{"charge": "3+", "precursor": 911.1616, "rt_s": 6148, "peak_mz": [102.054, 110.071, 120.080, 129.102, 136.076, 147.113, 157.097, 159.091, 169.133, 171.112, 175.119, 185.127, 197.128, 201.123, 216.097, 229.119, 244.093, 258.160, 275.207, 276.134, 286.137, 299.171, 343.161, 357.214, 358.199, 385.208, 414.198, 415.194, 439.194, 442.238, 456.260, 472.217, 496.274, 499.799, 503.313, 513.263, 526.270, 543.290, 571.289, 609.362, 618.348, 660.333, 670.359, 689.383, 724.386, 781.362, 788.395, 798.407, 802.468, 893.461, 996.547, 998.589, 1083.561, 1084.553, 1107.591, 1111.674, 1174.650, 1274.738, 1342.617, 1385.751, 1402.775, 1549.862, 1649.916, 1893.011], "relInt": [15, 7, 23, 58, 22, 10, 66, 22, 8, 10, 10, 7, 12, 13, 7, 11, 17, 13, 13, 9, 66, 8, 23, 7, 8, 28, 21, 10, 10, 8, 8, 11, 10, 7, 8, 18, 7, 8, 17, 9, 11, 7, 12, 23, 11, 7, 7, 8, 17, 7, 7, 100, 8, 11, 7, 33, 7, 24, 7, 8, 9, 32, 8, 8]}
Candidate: GVEVWVAVNEVFQYLPVIADIDKK
How sure: secure, 99%
Could also be: none found
Formula: C129H199N29O36
Calculated monoisotopic mass: 2730.4633 Da
Error: -0.1 ppm
Matched intensity: 79%
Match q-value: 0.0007
Neutral mass: 2730.463 Da
Residues whose order the peaks leave open: G1-V2, A7-E10, F12-Q13, P16-V17, I21-D22
Labelled peaks:
m/z 102.05: imm. E
m/z 120.08: imm. F
m/z 129.10: a2+
m/z 136.08: imm. Y
m/z 147.11: y1+
m/z 157.10: b2+
m/z 159.09: imm. W
m/z 169.13: int(PV-CO)
m/z 171.11: int(VA)
m/z 185.13: int(IA)
m/z 197.13: int(PV)
m/z 201.12: int(VE-CO)
m/z 216.10: int(NE-CO)
m/z 229.12: int(VE)
m/z 244.09: int(NE)
m/z 275.21: y2+
m/z 276.13: int(FQ)
m/z 286.14: b3+
m/z 343.16: int(VNE)
m/z 357.21: a4+
m/z 385.21: b4+
m/z 414.20: int(AVNE)
m/z 439.19: int(FQY)
m/z 456.26: int(VWVA)
m/z 496.27: int(PVIAD)
m/z 499.80: y9++
m/z 503.31: y4+
m/z 543.29: a5+
m/z 571.29: b5+
m/z 609.36: int(PVIADI)
m/z 618.35: y5+
m/z 670.36: b6+
m/z 689.38: y6+
m/z 802.47: y7+
m/z 998.59: y9+
m/z 1083.56: b10+
m/z 1111.67: y10+
m/z 1274.74: y11+
m/z 1385.75: y12-NH3+
m/z 1549.86: y13+

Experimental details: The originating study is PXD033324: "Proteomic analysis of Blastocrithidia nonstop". Experimental condition: organism: Blastocrithidia nonstop; strain: p57; material: cells; extract: tryptic peptides (FASP). Peptides were produced with trypsin as the protease. Acquired on LTQ Orbitrap Elite with HCD.